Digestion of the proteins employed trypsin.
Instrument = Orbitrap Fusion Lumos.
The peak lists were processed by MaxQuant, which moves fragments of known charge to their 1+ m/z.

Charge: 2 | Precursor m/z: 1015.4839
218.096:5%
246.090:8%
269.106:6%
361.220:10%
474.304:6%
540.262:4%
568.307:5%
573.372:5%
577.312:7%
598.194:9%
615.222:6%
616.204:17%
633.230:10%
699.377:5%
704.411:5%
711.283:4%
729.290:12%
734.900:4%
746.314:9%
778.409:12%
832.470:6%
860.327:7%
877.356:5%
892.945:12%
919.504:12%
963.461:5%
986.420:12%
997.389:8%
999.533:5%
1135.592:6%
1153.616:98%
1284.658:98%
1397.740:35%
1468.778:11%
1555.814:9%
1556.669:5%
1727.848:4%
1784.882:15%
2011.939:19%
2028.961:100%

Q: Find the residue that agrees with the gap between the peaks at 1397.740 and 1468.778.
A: A gap of 71.038 fits alanine (A), residue mass 71.037.

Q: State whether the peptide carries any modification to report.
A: None.

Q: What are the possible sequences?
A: NMGGDSAIMHPSQMVISVR
ID confidence: 99%

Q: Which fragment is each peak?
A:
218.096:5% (a2)
246.090:8% (b2)
269.106:6% (int. MH)
361.220:10% (y3)
474.304:6% (y4)
540.262:4% (?)
568.307:5% (y10-H2O^2+)
573.372:5% (y5)
577.312:7% (y10^2+)
598.194:9% (?)
615.222:6% (b7-H2O)
616.204:17% (b7-NH3)
633.230:10% (b7)
699.377:5% (y12^2+)
704.411:5% (y6)
711.283:4% (?)
729.290:12% (?)
734.900:4% (y13^2+)
746.314:9% (b8)
778.409:12% (y14^2+)
832.470:6% (y7)
860.327:7% (b9-NH3)
877.356:5% (b9)
892.945:12% (y17^2+)
919.504:12% (y8)
963.461:5% (?)
986.420:12% (?)
997.389:8% (b10-NH3)
999.533:5% (y9-NH3)
1135.592:6% (?)
1153.616:98% (y10)
1284.658:98% (y11)
1397.740:35% (y12)
1468.778:11% (y13)
1555.814:9% (y14)
1556.669:5% (b15)
1727.848:4% (y16)
1784.882:15% (y17)
2011.939:19% (?)
2028.961:100% (?)

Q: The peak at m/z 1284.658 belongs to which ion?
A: The ion y11 accounts for m/z 1284.658: the last 11 residues (MHPSQMVISVR), charge 1+.

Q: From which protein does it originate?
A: Clathrin heavy chain (CHC1, P22137), residues 64 to 82.

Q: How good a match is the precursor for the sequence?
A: Against the calculated m/z of 1015.4844, the error is -0.5 ppm.

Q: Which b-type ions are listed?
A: b2, b7, b8, b9 and b15.